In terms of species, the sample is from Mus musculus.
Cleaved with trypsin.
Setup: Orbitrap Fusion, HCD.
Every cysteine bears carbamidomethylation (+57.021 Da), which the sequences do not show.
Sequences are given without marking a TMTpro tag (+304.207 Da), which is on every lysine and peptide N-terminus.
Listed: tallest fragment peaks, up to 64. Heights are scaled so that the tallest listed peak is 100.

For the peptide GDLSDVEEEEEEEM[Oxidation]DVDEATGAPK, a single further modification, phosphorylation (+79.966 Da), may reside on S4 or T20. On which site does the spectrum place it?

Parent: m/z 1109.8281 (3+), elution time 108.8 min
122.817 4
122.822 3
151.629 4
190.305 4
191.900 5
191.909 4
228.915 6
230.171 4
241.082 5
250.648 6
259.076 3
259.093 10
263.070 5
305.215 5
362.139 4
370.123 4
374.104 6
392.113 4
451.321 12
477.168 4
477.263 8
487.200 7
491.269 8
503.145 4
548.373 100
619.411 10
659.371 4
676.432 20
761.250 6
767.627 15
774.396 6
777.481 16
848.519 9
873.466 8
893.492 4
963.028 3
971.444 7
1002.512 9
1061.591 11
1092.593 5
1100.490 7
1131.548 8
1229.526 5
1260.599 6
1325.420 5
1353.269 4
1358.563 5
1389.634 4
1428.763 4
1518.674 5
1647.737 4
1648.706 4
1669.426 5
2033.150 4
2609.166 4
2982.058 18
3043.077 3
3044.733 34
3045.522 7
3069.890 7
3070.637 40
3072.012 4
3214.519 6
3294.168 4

The answer is S4, corresponding to GDLS[Phospho]DVEEEEEEEM[Oxidation]DVDEATGAPK. There is a fit between y5 at 777.481, y6 at 848.519 and b6 at 971.444 and S4, and none between y5 at 777.481, y6 at 848.519 and b6 at 971.444 and T20.

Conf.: 0.99
Fragment assignments: [(241.08, "internal EE-H2O"), (259.09, "internal EE"), (263.07, "internal M[Oxidation]D"), (305.22, "intact tag"), (362.14, "internal M[Oxidation]DV"), (374.10, "internal EM[Oxidation]D-H2O"), (392.11, "internal EM[Oxidation]D"), (451.32, "y1"), (477.17, "internal M[Oxidation]DVD"), (477.26, "b2"), (548.37, "y2"), (619.41, "y3"), (659.37, "b4-H3PO4"), (676.43, "y4"), (774.40, "b5-H3PO4"), (777.48, "y5"), (848.52, "y6"), (873.47, "b6-H3PO4"), (971.44, "b6"), (1002.51, "b7-H3PO4"), (1092.59, "y8"), (1100.49, "b7"), (1131.55, "b8-H3PO4"), (1229.53, "b8"), (1260.60, "b9-H3PO4"), (1358.56, "b9"), (1389.63, "b10-H3PO4"), (1518.67, "b11-H3PO4"), (1647.74, "b12-H3PO4")]